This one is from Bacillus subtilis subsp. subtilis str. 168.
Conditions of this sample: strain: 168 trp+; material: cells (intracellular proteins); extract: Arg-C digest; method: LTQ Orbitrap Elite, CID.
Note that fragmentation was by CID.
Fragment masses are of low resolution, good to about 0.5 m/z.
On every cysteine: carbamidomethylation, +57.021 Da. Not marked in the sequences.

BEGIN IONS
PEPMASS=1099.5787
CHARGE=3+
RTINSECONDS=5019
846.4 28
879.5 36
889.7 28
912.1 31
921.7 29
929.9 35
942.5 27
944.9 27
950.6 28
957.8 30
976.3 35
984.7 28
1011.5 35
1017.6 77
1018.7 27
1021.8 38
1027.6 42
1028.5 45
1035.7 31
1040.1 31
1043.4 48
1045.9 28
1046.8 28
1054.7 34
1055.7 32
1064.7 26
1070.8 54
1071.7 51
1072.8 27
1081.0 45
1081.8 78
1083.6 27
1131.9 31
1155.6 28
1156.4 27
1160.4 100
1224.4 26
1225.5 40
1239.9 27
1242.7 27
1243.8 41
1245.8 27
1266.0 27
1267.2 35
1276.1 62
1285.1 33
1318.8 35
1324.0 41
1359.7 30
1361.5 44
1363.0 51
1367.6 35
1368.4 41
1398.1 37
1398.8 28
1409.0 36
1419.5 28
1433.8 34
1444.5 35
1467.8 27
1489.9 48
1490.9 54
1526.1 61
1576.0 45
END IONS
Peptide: GNQMPDDVN(deam)ALSPQIIIGAQYIQTAGVALGLK
Confidence in the match: 15%
Other possibilities: GNQMPDDVNALSPQ(deam)IIIGAQYIQTAGVALGLK, probability 15%; GNQMPDDVNALSPQIIIGAQ(deam)YIQTAGVALGLK, probability 10%; GNQMPDDVNALSPQIIIGAQ(deam)YIQTAGVALGIK, probability 10%; something else, probability 50%
Precursor neutral mass: 3295.714 Da
Peak labels (first sequence): [(957.8, "y10"), (1027.6, "y20++"), (1043.4, "b10"), (1070.8, "y11"), (1285.1, "b24++"), (1398.8, "b27++"), (1433.8, "y28++"), (1489.9, "y15"), (1490.9, "b29++"), (1576.0, "b31++")]